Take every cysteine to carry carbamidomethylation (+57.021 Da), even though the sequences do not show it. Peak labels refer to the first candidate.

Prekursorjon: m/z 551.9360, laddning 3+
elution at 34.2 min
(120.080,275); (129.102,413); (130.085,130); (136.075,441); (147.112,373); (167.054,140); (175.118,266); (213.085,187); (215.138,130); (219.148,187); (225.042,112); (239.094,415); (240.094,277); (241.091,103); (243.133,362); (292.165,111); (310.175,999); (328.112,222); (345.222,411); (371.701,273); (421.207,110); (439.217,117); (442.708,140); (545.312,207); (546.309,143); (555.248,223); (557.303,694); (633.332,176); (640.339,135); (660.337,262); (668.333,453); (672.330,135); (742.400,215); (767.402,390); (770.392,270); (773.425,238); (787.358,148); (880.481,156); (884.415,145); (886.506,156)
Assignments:
120.080,immonium F
175.118,y1
328.112,int(PDD)
345.222,y3
442.708,y8++
546.309,b4
557.303,y5
633.332,b5
672.330,y6
742.400,a6
770.392,b6
787.358,y7
884.415,y8
Peptide: IRFESHPDDPDLGR
Probability: 99%
Modified residues: none
Chemical formula: C71H108N22O24
Mass error: -2.7 ppm
Matched intensity: 31%
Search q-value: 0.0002
Order not shown by the fragments: I1-E4, P10-D11, L12-G13

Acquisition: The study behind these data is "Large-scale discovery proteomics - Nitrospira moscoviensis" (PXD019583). The sample material stems from Nitrospira moscoviensis. Recorded for this sample: run type: fraction series; strain: M-1; genome: NZ_CP011801.1; material: cells; medium: NOB mineral salts medium with nitrite; setting: membrane bioreactor, steady state; extract: soluble protein fraction, high pH reversed-phase fractionated; fraction: high pH fraction 3. Proteins were subjected to digestion with trypsin. Instrument of acquisition: Q Exactive.